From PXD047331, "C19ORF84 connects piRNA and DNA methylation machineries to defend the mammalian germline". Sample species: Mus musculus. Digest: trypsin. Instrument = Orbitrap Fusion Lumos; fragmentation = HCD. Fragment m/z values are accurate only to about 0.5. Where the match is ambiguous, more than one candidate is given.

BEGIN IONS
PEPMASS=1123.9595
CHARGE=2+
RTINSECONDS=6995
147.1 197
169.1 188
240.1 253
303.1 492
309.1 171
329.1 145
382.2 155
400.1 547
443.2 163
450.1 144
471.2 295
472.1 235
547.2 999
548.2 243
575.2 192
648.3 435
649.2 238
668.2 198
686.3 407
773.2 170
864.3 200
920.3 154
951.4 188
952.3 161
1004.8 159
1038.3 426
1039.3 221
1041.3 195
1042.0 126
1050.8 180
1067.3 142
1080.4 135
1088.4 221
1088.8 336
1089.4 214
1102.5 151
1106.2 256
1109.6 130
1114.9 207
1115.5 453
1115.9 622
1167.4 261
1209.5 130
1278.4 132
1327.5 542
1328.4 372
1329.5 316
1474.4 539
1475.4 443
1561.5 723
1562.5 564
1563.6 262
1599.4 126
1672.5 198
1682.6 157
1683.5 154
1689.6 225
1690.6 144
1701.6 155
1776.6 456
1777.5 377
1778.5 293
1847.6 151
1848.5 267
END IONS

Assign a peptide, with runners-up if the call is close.
  APAC(+57.02)ASQSFC(+57.02)ESSSETPFHF, firm

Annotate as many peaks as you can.
b2	169.1
b3	240.1
y2	303.1
b4-H2O	382.2
b4	400.1
a5	443.2
y3	450.1
b5	471.2
y4	547.2
y4+i	548.2
y10-H2O^2	575.2
y5	648.3
y5+i	649.2
b7-H2O	668.2
b7	686.3
b8	773.2
y7	864.3
b9	920.3
y8	951.4
y9	1038.3
y9+i	1039.3
b10	1080.4
y19^2	1088.8
p-H2O^2	1114.9
y10	1167.4
b11	1209.5
b12-H2O	1278.4
y11	1327.5
y11+i	1328.4
y12	1474.4
y12+i	1475.4
y13	1561.5
y13+i	1562.5
y14-NH3 or a16	1672.5
b16-H2O	1682.6
b16-H2O+i	1683.5
y14	1689.6
y14+i	1690.6
y15	1776.6
y15+i	1777.5
y16	1847.6

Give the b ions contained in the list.
b2, b3, b4, b5, b7, b8, b9, b10 and b11.

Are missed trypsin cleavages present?
None were missed.

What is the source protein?
TP53-binding protein 1 (Tp53bp1, P70399), residues 877 to 896; the same sequence is also encoded elsewhere (other genes: 1).

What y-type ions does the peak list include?
y2, y3, y4, y5, y7, y8, y9, y10, y11, y12, y13, y14, y15, y16 and y19.